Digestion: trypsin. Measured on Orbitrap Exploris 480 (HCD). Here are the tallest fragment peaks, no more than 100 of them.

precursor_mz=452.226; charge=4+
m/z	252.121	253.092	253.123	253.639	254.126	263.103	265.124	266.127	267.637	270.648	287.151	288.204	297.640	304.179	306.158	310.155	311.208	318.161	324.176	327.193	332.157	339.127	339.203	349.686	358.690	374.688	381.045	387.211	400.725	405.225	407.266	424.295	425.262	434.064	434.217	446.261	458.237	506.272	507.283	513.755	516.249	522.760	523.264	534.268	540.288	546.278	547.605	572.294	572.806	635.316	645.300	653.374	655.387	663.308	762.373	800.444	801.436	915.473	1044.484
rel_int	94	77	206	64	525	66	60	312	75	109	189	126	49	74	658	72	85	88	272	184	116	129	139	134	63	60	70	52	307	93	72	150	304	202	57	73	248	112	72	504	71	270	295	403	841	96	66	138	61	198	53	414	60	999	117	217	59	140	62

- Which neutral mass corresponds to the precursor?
  1804.875 Da, the result of (m/z minus 1.00728) times 4.

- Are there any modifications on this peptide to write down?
  No, none.

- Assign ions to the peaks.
  288.204 y2; 425.262 y3; 540.288 y4; 270.648 y4++; 653.374 y5; 327.193 y5++; 800.444 y6; 400.725 y6++; 915.473 y7; 458.237 y7++; 522.760 y8++; 572.294 y9++; 304.179 b2; 405.225 b3; 534.268 b4; 267.637 b4++; 663.308 b5; 332.157 b5++; 762.373 b6; 523.264 y4-NH3; 513.755 y8-H2O++; 287.151 b2-NH3; 387.211 b3-H2O; 645.300 b5-H2O; 506.272 a4; 635.316 a5; 253.092 int DH; 263.103 int DF

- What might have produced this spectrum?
  FRTEEVEDFIDHLR
Assignment confidence: 0.99

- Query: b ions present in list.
  b2, b3, b4, b5 and b6.

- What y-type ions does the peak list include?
  y2, y3, y4, y5, y6, y7, y8 and y9.

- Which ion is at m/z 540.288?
  Ion y4 is the peak at m/z 540.288: the last 4 residues (DHLR), charge 1+.